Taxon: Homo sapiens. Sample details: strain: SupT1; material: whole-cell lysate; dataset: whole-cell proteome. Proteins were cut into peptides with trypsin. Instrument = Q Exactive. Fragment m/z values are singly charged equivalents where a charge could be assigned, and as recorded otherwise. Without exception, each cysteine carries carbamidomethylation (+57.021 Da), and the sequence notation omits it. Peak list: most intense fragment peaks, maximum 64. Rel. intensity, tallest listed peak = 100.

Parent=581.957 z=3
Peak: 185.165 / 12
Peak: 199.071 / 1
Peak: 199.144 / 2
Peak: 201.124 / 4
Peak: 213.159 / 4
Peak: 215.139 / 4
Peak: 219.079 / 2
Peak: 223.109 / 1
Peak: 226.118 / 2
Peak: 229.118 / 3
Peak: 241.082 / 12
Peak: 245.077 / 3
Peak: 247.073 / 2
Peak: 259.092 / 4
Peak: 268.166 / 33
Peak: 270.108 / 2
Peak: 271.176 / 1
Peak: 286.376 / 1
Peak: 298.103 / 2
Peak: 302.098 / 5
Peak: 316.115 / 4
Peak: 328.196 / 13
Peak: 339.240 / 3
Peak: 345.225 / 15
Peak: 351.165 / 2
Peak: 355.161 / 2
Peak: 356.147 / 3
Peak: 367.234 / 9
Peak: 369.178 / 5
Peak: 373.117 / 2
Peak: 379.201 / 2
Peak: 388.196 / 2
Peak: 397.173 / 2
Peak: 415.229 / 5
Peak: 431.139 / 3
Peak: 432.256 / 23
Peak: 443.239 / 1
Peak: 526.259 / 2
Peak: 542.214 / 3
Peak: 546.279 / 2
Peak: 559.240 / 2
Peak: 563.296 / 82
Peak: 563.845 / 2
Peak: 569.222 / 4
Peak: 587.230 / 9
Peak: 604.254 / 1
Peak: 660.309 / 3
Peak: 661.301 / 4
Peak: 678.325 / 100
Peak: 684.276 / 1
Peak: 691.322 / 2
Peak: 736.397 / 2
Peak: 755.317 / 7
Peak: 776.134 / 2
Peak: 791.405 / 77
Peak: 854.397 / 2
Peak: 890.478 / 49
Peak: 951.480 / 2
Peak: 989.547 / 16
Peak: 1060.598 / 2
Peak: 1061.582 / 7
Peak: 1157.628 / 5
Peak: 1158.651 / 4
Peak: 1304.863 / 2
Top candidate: GDEEGVPAVVIDMSGLR
P(correct): 99%
Not ruled out: none
Elemental formula: C73H122N20O27S
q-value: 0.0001
From protein: Plastin-2 (LCP1, P13796)
Residues: 310-326
Species: Homo sapiens
Neutral mass: 1742.849 Da
Identified fragments: internal-VI-CO = 185.165, internal-VV = 199.144, internal-ID-CO = 201.124, internal-VI = 213.159, internal-MS = 219.079, internal-ID = 229.118, internal-EE-H2O = 241.082, internal-DE = 245.077, internal-DM = 247.073, internal-EE = 259.092, internal-VPA = 268.166, y2-NH3 = 271.176, internal-EEG-H2O = 298.103, b3 = 302.098, internal-EEG = 316.115, y3-NH3 = 328.196, y3 = 345.225, internal-VPAV = 367.234, y4-NH3 = 415.229, b4 = 431.139, y4 = 432.256, y5-NH3 = 546.279, y5 = 563.296, b6-H2O = 569.222, b6 = 587.230, y6-H2O = 660.309, y6-NH3 = 661.301, y6 = 678.325, b7 = 684.276, b8 = 755.317, y7 = 791.405, b9 = 854.397, y8 = 890.478, y9 = 989.547, y10 = 1060.598, y11 = 1157.628